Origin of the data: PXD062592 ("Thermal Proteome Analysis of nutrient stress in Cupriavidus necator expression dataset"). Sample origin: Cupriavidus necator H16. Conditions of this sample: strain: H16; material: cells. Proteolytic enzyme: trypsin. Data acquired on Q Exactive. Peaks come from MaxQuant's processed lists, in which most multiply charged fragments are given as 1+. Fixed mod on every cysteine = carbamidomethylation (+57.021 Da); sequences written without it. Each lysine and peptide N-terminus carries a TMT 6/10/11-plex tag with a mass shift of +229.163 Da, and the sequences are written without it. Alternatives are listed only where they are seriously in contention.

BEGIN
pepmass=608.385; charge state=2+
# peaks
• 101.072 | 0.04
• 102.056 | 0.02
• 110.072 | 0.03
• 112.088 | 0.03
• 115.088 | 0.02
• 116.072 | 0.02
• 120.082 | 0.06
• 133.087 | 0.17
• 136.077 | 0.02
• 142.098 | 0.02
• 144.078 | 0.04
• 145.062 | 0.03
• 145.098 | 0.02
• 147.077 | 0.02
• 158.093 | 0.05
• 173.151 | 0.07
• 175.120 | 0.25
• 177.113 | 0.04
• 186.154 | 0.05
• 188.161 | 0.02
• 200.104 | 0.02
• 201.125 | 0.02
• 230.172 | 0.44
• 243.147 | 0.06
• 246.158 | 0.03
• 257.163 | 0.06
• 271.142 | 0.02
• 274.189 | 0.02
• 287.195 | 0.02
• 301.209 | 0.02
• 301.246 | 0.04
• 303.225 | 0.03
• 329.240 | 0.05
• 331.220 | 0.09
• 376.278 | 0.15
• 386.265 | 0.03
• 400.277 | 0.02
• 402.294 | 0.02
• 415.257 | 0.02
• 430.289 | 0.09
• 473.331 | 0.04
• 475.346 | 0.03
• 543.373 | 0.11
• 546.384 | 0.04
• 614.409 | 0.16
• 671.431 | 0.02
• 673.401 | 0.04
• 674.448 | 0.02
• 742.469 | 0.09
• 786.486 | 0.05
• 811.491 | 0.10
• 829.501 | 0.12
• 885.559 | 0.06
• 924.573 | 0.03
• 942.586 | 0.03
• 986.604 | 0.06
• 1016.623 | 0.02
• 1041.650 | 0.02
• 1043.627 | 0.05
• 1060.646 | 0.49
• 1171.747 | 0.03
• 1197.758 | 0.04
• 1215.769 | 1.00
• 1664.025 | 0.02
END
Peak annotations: immonium Q = 101.072, immonium R-NH3 = 112.088, y(1)-NH3 = 158.093, y(1) = 175.120, tag ion = 230.172, y(2)-NH3 = 257.163, y(2) = 274.189, a(1) = 303.225, b(1) = 331.220, a(2) = 402.294, b(2) = 430.289, b(3) = 543.373, b(4) = 614.409, y(6) = 673.401, b(5) = 742.469, y(7) = 786.486, b(6)-H2O = 811.491, b(6) = 829.501, y(8) = 885.559, b(7)-H2O = 924.573, b(7) = 942.586, b(8) = 1041.650, precursor = 1215.769
Proposed sequence: TVLAQSIVR 99%
Molecular formula: C51[13C]4H99N14[15N]O15
Calculated monoisotopic mass: 1214.7550 Da
Intensity explained: 59%
Protein: Chaperonin GroEL (groEL, Q0KDR7)
Position in protein: 93-101
Neutral mass: 1214.755 Da
Stretches of unproven order: none